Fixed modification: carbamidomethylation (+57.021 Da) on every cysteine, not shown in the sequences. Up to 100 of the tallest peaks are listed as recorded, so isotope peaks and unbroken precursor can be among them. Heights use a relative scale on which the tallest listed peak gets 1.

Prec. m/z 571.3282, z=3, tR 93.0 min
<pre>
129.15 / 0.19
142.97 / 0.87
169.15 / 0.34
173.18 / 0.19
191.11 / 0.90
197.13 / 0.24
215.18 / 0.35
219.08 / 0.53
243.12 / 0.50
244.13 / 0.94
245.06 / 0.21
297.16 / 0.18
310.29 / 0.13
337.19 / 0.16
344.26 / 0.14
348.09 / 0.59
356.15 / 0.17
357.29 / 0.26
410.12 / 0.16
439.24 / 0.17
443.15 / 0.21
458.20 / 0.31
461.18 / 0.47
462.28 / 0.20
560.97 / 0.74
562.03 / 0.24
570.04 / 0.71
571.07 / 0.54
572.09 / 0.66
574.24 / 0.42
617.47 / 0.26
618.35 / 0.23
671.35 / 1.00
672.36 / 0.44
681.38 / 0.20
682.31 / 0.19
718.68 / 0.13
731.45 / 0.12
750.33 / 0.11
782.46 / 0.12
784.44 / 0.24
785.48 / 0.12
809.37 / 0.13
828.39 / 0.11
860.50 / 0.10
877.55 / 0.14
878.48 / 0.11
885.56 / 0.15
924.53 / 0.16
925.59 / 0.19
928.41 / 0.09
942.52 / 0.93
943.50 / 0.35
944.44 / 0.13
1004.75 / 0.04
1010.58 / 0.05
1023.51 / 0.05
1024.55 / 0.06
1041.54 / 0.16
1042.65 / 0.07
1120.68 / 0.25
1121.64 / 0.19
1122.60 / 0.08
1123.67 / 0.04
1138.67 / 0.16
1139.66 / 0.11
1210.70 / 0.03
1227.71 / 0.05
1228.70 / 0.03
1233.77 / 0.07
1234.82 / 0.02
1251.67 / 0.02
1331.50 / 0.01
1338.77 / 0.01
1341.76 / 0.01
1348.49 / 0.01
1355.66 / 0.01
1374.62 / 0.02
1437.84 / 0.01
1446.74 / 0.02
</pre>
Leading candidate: SMEILPVGTLNVTLPK
Posterior probability: 99%
PTMs: none | Monoisotopic mass: 1710.9590 Da | Cleavages seen: 10 of 15 | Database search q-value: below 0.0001 | Source protein: Oxysterol-binding protein-related protein 6 (Osbpl6, Q8BXR9) | Location: 729-744 | Measured neutral mass: 1710.963 Da | Residues whose order the peaks leave open: S1-M2, P6-V7, L10-V12, P15-K16
Peak assignments:
129.15: y1-H2O
191.11: a2
219.08: b2
244.13: y2
348.09: b3
357.29: y3
443.15: b4-H2O or y8²⁺
458.20: y4
461.18: b4
462.28: b4 M+1
560.97: y11-H2O²⁺
574.24: b5
617.47: y12-H2O²⁺
671.35: y6 or b6
784.44: y7
785.48: y7 M+1
809.37: b8-H2O
885.56: y8
924.53: y9-H2O
928.41: b9
942.52: y9
943.50: y9 M+1
1024.55: y10-NH3
1041.54: b10 or y10
1120.68: y11-H2O
1121.64: y11-H2O M+1
1138.67: y11
1139.66: y11 M+1
1233.77: y12-H2O
1234.82: y12-H2O M+1
1251.67: y12
1355.66: b13

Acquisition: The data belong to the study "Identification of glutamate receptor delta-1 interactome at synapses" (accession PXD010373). Source organism: Mus musculus. The study maps proteins that bind the glutamate receptor delta-1 (GluD1) at developing synapses, to explain how it organises inhibitory synapses. GluD1 was immunoprecipitated from synaptic membrane fractions of postnatal day 15 mouse brains in three independent replicates, each compared with a control pull-down using total rabbit IgG. The sample: strain: Swiss; material: brain synaptic membrane fraction; time: postnatal day 15; extract: immunoprecipitation, on-bead tryptic digest. Peptides were generated by digestion with trypsin. The mass spectrometer used was Orbitrap Fusion Lumos, with HCD as the fragmentation method. Expect fragment mass errors of up to 0.5 m/z.